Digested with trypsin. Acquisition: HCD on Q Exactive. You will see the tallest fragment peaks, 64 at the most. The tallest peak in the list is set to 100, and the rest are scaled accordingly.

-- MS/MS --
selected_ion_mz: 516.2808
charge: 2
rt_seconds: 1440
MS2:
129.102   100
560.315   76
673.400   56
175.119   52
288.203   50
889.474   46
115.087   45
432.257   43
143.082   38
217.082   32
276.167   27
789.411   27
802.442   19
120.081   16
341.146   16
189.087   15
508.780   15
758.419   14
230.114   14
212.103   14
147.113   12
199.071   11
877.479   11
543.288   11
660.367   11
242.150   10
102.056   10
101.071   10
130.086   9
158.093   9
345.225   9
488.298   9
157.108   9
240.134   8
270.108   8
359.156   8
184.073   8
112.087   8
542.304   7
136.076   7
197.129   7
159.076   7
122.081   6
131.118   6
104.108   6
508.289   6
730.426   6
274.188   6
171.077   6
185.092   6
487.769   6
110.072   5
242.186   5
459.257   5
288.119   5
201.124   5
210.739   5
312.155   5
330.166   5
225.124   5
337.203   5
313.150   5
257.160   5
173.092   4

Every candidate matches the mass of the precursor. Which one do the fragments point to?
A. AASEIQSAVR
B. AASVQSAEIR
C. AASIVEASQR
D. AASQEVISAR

Answer: A

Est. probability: 0.99
Explained peaks:
ion	m/z
y1	175.119
y2	274.188
y3	345.225
y4	432.257
y5	560.315
y6	673.400
y6++	337.203
y7	802.442
y8	889.474
b2	143.082
b3	230.114
b4	359.156
y1-H2O	157.108
y1-NH3	158.093
y2-NH3	257.160
y5-H2O	542.304
y5-NH3	543.288
b3-H2O	212.103
b4-H2O	341.146
a2	115.087
internal AS	159.076
internal SE-CO	189.087
internal SE-H2O	199.071
internal SE	217.082
internal IQ	242.150
internal ASE-H2O	270.108
internal ASE	288.119
internal SEI-H2O	312.155
internal SEI	330.166
imm. Q	101.071
imm. E	102.056
imm. R-NH3	112.087